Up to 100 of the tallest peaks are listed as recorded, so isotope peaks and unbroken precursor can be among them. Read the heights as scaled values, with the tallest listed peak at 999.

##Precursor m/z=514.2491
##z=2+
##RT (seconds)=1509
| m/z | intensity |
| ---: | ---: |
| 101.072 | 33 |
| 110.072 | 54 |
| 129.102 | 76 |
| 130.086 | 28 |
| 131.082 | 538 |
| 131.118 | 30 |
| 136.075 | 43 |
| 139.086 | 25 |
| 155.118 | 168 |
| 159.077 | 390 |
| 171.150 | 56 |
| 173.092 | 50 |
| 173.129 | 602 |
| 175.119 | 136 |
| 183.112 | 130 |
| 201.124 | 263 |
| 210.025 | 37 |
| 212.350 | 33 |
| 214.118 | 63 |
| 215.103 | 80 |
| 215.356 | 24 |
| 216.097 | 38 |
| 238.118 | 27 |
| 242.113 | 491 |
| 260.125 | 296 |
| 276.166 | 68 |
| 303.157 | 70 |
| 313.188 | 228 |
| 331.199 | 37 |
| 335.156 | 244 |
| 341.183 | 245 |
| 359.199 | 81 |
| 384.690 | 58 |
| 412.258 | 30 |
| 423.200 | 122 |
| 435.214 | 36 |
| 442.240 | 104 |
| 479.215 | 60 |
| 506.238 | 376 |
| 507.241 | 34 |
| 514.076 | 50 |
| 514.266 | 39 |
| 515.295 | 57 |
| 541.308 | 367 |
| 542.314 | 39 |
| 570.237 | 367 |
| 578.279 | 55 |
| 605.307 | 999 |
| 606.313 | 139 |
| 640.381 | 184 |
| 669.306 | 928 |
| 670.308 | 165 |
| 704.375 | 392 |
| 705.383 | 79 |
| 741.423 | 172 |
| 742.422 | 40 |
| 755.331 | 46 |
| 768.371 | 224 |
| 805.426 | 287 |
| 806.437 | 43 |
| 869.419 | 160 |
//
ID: SATVVM(+15.99)M(+15.99)TR (almost certain, 99%)
Mods: oxidation on M6 and oxidation on M7
Chemical formula: C40H74N12O15S2
Calculated mass: 1026.4838 Da
Bonds covered: 7 of 8
Order taken from the database: S1-A2
What each peak is:
ion	m/z
a2+	131.082
b2+	159.077
internal AT	173.092
internal TV-CO	173.129
y1+	175.119
internal TV-H2O	183.112
internal TV	201.124
b3-H2O+	242.113
b3+	260.125
y2+	276.166
y5-CH4SO++	303.157
y5++	335.156
b4-H2O+	341.183
y6++	384.690
y3+	423.200
y7++	435.214
y4-CH4SO+	506.238
y4-CH4SO+ M+1	507.241
y4+	570.237
y5-CH4SO+	605.307
y5-CH4SO+ M+1	606.313
y5+	669.306
y5+ M+1	670.308
y6-CH4SO+	704.375
y6-CH4SO+ M+1	705.383
y6+	768.371
y7-CH4SO+	805.426
y7-CH4SO+ M+1	806.437
y7+	869.419

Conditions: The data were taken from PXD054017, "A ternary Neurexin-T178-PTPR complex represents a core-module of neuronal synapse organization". Species listed for the study: Mus musculus and Rattus norvegicus. Protease for the digest: trypsin.